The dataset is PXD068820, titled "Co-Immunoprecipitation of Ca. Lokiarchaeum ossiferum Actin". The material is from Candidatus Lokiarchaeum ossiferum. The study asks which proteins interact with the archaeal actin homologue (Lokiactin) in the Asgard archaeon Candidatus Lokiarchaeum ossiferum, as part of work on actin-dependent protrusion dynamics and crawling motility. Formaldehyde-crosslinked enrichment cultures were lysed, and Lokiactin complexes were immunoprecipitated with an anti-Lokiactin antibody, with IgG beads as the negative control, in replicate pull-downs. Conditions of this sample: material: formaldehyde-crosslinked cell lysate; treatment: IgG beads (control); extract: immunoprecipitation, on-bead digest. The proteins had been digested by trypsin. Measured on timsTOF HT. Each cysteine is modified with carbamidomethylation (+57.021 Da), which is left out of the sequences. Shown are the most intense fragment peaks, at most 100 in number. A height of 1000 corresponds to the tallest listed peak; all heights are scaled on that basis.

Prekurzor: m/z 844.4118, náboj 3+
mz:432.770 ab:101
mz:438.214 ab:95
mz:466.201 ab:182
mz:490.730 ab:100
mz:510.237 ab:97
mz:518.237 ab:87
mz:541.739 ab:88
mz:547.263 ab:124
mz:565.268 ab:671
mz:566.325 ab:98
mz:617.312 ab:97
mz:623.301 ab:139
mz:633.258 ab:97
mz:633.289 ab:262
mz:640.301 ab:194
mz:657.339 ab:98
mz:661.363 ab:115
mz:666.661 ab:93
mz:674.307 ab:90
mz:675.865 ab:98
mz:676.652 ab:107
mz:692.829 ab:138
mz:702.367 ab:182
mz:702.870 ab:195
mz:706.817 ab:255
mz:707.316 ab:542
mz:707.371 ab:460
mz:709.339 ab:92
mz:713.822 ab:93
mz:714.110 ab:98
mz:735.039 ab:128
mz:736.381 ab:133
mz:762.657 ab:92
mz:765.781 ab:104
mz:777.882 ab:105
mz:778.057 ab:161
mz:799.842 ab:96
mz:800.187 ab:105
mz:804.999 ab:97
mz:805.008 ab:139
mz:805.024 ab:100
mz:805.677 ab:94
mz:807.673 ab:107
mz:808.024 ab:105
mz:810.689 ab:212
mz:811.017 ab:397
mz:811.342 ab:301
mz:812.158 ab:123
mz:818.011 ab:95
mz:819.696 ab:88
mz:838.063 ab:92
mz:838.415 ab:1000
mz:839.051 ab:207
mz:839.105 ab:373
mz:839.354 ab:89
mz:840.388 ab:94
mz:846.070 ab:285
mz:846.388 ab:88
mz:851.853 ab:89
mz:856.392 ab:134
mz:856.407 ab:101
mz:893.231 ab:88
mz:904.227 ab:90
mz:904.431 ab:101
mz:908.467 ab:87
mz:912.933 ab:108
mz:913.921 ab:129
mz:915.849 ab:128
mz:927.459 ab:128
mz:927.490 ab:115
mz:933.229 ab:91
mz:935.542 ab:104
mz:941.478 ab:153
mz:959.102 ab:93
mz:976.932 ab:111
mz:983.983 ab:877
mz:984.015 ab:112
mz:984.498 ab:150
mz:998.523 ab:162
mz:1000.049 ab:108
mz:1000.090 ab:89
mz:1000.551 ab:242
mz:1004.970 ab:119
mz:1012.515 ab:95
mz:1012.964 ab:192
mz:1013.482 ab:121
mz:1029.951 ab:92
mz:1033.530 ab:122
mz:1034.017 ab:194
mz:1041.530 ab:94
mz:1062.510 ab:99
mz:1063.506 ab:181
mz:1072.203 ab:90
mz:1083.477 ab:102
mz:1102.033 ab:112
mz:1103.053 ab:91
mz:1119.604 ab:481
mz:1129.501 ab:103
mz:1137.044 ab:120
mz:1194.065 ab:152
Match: EAGAHVPSTYDHFGELIAEVFNK (prob. 0.99)
Mods: none
Molecular formula: C115H167N29O36
Monoisotopic mass: 2530.2129 Da
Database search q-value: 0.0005
Species: Candidatus Lokiarchaeum
Neutral mass: 2530.214 Da
Stretches of unproven order: E1-A4, P7-Y10, G14-E15, A18-E19, F21-K23
Ion assignments: parent-H2O+++ at 838.415 | y17++ at 983.983 | b6 at 565.268 | y10 at 1119.604 | y6 at 707.371 | b12++ at 633.289 | b13++ at 706.817 | y12++ 13C at 702.870 | b19++ at 1012.964 | b5 at 466.201 | y12++ at 702.367 | b16++ at 856.392 | b6-H2O at 547.263 | y18++ at 1033.530 | b10 at 1013.482 | y19++ at 1102.033 | b17++ at 912.933 | b20++ at 1062.510 | b15++ at 799.842